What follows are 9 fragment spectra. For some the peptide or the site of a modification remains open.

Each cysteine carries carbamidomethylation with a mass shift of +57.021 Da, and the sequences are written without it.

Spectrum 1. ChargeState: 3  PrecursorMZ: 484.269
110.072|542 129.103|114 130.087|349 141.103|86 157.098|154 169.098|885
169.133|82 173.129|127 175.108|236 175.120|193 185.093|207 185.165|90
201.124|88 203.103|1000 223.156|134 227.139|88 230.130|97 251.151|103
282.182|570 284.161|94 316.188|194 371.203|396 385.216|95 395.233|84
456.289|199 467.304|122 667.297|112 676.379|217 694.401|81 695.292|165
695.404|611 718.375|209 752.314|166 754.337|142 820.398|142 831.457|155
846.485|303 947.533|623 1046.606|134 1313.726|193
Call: EFSKLAPADFVVK
Confidence: possible, 40%
Labelled peaks:
y1-18 129.103
y1-17 130.087
y3(2+) 173.129
b6 676.379
y8 846.485

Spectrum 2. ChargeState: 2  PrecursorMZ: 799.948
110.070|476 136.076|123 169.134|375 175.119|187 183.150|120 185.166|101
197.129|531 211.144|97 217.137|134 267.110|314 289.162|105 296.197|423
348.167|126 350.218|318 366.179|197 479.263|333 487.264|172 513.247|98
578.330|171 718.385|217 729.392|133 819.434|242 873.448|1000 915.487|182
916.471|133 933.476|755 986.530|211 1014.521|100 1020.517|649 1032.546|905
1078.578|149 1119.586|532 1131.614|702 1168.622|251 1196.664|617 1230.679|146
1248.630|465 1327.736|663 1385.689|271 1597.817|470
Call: unassigned

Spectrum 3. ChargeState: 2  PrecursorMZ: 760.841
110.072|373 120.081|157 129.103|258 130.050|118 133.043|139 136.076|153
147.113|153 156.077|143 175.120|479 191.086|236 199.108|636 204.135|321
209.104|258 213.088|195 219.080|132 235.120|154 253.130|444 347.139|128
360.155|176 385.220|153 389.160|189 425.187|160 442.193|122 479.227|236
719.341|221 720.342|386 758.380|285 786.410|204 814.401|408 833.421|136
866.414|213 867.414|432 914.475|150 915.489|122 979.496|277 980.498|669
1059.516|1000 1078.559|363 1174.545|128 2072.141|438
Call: no reliable match

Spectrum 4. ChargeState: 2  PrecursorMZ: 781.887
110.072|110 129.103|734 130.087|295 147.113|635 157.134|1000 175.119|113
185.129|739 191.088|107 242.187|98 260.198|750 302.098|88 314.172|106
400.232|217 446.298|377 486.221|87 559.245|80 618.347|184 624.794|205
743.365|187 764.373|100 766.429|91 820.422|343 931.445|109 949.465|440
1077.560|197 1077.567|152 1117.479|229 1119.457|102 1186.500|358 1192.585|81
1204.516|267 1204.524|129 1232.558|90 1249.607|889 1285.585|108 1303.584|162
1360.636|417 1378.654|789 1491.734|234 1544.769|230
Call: ALAQETPECFAGLR
Confidence: unlikely, 35%
Labelled peaks:
a2 157.134
y1 175.119
b2 185.129
y8-18 931.445
y8 949.465
y12-18 1360.636
y12 1378.654
y13 1491.734

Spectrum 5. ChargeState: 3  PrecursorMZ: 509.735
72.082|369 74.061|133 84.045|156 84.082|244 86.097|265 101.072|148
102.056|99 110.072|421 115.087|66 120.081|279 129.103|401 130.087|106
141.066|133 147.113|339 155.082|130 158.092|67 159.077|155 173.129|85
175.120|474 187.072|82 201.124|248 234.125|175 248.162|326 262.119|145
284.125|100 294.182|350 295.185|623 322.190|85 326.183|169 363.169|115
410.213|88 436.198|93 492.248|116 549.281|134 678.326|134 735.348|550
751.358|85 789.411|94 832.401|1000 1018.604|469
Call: none found

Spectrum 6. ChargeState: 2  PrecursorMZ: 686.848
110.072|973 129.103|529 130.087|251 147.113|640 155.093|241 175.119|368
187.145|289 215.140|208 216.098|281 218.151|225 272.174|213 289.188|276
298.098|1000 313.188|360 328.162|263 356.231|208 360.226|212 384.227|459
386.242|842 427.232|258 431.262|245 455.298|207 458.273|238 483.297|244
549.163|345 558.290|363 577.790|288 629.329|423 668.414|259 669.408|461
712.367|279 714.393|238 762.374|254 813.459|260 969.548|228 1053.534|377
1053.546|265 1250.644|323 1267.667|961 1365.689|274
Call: not identified

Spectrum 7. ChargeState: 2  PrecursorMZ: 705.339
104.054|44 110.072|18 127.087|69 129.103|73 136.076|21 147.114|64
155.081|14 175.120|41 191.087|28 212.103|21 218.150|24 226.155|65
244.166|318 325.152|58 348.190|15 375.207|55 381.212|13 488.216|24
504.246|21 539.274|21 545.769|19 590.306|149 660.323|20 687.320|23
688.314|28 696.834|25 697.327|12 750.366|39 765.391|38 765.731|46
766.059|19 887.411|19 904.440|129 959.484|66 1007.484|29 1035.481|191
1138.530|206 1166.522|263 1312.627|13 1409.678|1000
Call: no peptide assigned

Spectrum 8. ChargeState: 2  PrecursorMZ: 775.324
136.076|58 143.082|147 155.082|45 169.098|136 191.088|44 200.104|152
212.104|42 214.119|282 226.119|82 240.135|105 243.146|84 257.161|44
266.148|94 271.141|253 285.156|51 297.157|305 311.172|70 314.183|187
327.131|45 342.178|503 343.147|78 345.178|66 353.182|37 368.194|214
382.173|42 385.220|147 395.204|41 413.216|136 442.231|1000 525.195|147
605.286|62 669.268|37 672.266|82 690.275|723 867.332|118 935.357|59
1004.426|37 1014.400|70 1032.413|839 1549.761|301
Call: unknown

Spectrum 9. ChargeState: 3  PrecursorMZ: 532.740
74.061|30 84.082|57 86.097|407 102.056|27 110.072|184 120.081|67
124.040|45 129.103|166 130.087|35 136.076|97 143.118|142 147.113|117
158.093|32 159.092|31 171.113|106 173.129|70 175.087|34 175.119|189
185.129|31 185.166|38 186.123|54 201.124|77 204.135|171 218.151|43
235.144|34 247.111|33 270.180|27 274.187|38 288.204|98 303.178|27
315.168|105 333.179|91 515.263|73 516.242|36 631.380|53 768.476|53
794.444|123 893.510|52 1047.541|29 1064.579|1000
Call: unknown

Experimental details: The sample analysed here came from Streptomyces rimosus subsp. rimosus. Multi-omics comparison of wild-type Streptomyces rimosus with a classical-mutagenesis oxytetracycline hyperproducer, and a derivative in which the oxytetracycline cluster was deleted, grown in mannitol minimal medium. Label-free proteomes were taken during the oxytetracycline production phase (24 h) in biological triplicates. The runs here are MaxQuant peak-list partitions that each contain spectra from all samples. The enzyme used for digestion was trypsin. Spectrometer: Q Exactive HF. Fragment peaks have been charge-reduced to 1+ wherever their charge could be determined.